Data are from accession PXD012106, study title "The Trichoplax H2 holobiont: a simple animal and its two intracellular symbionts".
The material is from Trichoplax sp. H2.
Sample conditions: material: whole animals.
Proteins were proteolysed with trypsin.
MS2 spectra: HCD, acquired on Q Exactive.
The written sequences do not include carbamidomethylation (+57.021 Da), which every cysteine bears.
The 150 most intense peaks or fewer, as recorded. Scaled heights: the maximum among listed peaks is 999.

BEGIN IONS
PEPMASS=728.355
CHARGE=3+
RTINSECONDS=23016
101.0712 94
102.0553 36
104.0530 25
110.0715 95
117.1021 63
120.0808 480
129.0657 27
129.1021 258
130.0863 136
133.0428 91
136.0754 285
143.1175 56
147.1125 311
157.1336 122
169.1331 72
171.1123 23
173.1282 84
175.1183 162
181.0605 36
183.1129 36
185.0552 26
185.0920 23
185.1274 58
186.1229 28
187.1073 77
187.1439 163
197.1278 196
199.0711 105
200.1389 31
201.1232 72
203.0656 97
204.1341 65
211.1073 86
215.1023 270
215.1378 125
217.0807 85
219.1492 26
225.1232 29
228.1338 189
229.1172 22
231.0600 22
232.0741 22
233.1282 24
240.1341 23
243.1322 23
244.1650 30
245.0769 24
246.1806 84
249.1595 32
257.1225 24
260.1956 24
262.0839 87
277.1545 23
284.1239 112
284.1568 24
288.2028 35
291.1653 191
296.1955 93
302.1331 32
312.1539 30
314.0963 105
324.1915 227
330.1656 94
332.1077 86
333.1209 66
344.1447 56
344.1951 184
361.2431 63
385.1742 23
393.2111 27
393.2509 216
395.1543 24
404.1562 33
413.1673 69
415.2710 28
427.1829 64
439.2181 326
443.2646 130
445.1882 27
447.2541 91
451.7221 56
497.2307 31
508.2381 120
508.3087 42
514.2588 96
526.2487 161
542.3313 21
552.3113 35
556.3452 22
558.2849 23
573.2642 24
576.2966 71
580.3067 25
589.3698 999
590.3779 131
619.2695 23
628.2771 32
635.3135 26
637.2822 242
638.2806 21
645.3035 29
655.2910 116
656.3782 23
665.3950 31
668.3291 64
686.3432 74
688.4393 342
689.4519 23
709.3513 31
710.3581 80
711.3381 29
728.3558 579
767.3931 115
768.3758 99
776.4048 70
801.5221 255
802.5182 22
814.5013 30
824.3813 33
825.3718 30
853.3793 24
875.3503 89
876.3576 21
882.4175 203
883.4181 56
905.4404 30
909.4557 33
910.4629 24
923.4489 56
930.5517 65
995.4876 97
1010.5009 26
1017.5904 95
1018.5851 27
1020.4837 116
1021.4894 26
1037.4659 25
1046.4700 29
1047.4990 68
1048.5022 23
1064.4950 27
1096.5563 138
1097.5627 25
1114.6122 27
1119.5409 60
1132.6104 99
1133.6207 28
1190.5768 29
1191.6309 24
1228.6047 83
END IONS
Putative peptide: QGAQTSIFCAVDESLEGVSGK
Certainty: 90%
Molecular formula: C91H147N25O35S
Theoretical neutral mass: 2182.0212 Da
Share of listed intensity explained: 19%
Bonds covered: 14 of 20
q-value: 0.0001
Protein match: Retinol dehydrogenase 13 (TRIADDRAFT_37121, B3RKK3)
Position in protein: 265-285
Precursor neutral mass: 2182.043 Da
Order taken from the database: Q1-A3, T5-S6, F8-C9, S14-L15, G17-V18
Marked peaks: Imm-F = 120.0808, y1 = 147.1125, y1-H2O = 129.1021, y3 = 291.1653, y1-NH3 = 130.0863, y10 = 1020.4837, a1 = 101.0712, Imm-C(cam) = 133.0428, y5 = 447.2541, y2-NH3 = 187.1073, b7 = 686.3432, y6 = 576.2966, y8 = 776.4048, y2 = 204.1341, b7-H2O = 668.3291, y11 = 1119.5409, Imm-E = 102.0553, y9 = 905.4404, y12 = 1190.5768, b10-H2O = 1046.4700, y2-H2O = 186.1229, b10 = 1064.4950, y10 M+1 = 1021.4894, b6 = 573.2642, b3 = 257.1225, b4 = 385.1742, y6-H2O = 558.2849